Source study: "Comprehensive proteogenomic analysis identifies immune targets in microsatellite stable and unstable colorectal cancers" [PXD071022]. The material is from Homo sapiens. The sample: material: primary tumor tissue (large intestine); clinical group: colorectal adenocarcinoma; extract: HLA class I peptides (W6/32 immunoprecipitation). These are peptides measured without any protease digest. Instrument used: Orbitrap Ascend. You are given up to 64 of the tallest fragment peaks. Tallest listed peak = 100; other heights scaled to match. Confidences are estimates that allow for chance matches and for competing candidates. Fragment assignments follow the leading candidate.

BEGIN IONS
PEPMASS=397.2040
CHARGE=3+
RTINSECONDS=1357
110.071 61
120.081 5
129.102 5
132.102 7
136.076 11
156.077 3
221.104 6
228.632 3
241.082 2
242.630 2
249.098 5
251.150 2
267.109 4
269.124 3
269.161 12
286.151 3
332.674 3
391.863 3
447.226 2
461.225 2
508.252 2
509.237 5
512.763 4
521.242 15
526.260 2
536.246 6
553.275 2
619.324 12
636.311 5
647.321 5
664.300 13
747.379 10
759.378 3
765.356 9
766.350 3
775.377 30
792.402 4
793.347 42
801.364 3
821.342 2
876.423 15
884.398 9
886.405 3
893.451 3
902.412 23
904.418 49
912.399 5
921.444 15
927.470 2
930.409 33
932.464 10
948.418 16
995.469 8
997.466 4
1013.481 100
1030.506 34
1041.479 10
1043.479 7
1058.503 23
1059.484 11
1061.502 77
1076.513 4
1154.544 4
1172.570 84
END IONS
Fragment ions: y1 +L (132.10); y2 +H (269.16); y4 +QE (526.26); y7 +RSY (932.46); y8 +E (1061.50); b5^2 (332.67); b6 +Q (792.40); b7 +E (921.44); b7^2 (461.23); b8 +H (1058.50); y2-H2O (251.15); y4-H2O (508.25); y4-NH3 (509.24); b4-NH3^2 (242.63); b5-NH3 (647.32); b6-NH3 (775.38); b7-NH3 (904.42); b8-NH3 (1041.48); b8-NH3^2 (521.24); a7 (893.45); a8 (1030.51); internal EH-H2O (249.10); internal EH (267.11); internal ER (286.15); internal ERSY (536.25); imm H (110.07); imm Y (136.08)
Ranked matches:
1) KERSYQEHL (0.99)
Formula: C51H80N16O17
Precursor error: +1.2 ppm
Share of listed intensity explained: 46%
Backbone bonds with an ion: 6 of 8
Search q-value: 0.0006
Protein: Guanylate-binding protein 1 (GBP1, P32455)
Position in protein: 520-528
Species: Homo sapiens
Stretches of unproven order: R3-Y5